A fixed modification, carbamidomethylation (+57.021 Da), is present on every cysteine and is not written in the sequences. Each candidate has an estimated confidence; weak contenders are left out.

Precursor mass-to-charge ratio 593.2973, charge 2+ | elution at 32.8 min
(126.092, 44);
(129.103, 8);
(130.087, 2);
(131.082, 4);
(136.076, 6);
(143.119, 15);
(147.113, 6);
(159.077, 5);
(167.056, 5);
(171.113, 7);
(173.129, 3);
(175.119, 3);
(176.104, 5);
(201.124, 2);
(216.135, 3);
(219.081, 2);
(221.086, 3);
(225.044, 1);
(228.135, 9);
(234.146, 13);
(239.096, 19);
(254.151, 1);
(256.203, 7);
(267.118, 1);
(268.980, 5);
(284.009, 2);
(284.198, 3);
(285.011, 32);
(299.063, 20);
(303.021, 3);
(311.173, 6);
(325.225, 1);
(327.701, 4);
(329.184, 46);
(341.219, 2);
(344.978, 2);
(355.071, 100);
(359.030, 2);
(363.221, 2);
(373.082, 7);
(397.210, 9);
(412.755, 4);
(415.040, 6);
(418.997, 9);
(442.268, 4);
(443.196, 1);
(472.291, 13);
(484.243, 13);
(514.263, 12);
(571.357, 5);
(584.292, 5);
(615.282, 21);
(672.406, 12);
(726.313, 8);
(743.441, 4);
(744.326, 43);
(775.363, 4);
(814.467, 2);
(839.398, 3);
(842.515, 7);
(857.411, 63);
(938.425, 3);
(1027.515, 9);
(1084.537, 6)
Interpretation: TGK[Acetyl]LEMSYSK - firm
Elemental formula: C51H84N12O18S
Cleavages seen: 9 of 9
Precursor neutral mass: 1184.580 Da
Residues whose order the peaks leave open: none
Peak annotations:
imm. K(ac)-NH3: 126.092
y1-H2O: 129.103
y1-NH3: 130.087
a2: 131.082
imm. Y: 136.076
imm. K(ac): 143.119
y1: 147.113
b2: 159.077
y2-H2O: 216.135
internal-MS: 219.081
internal-GK[Acetyl]: 228.135
y2: 234.146
internal-K[Acetyl]L-CO: 256.203
internal-K[Acetyl]L: 284.198
b3-H2O: 311.173
b3: 329.184
internal-GK[Acetyl]L: 341.219
y3: 397.210
b4: 442.268
y4: 484.243
y8++: 514.263
precursor-H2O++: 584.292
y5: 615.282
y6-H2O: 726.313
y6: 744.326
y7-H2O: 839.398
y7: 857.411
y8: 1027.515
y9: 1084.537

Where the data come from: Sample origin: Homo sapiens. The digestion used trypsin. The method of fragmentation was HCD.